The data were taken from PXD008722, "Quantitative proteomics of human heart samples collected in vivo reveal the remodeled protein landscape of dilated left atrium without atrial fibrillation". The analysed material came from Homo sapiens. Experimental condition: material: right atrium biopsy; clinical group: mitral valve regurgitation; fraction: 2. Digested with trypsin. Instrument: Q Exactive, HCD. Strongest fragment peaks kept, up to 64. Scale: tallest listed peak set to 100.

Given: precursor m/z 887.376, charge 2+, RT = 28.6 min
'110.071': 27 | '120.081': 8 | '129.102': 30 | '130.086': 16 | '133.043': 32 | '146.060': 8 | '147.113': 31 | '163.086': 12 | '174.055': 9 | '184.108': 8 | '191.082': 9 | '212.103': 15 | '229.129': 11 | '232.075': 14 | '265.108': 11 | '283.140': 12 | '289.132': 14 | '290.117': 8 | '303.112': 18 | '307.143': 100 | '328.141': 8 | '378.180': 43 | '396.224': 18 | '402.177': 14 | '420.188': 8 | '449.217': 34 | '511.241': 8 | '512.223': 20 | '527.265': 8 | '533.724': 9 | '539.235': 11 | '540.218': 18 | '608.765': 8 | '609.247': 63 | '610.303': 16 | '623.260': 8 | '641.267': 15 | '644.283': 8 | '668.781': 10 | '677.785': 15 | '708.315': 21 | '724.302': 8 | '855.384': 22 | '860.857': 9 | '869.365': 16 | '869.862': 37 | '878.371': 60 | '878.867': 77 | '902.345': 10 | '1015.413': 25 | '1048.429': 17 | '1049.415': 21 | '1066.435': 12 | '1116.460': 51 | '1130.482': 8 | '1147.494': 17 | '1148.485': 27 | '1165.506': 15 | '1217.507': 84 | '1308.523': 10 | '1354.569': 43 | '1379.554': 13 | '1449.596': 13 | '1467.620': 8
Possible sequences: {"QTW[Trp->Kynurenin]HTTC[Carbamidomethyl]FVC[Carbamidomethyl]AAC[Carbamidomethyl]K": "strong, 90%"}
Mods: oxidation to kynurenine on W3, carbamidomethylation on C7, carbamidomethylation on C10 and carbamidomethylation on C13
Molecular formula: C74H112N22O23S3
Calculated monoisotopic mass: 1772.7433 Da
Intensity explained: 81%
Bonds covered: 11 of 13
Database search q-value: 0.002
Source protein: LIM domain-binding protein 3 (LDB3, O75112)
Taxon: Homo sapiens
Labelled peaks:
110.071,immonium H
120.081,immonium F
129.102,y1-H2O
130.086,y1-NH3
133.043,immonium C(cam)
147.113,y1
212.103,b2-H2O
232.075,C[Carbamidomethyl]A internal
289.132,y2-H2O
290.117,y2-NH3
303.112,C[Carbamidomethyl]AA internal
307.143,y2
328.141,W[Trp->Kynurenin]H internal
378.180,y3
402.177,b3-H2O
420.188,b3
449.217,y4
533.724,b8^2
539.235,b4-H2O
540.218,b4-NH3
609.247,y5
641.267,b5-NH3
668.781,y11-H2O^2
677.785,y11^2
708.315,y6
855.384,y7
878.371,parent-H2O^2
878.867,parent-NH3^2
902.345,b7-NH3
1015.413,y8
1048.429,b8-H2O
1049.415,b8-NH3
1066.435,b8
1116.460,y9
1147.494,b9-H2O
1148.485,b9-NH3
1165.506,b9
1217.507,y10
1308.523,b10-NH3
1354.569,y11
1379.554,b11-NH3
1449.596,b12-H2O
1467.620,b12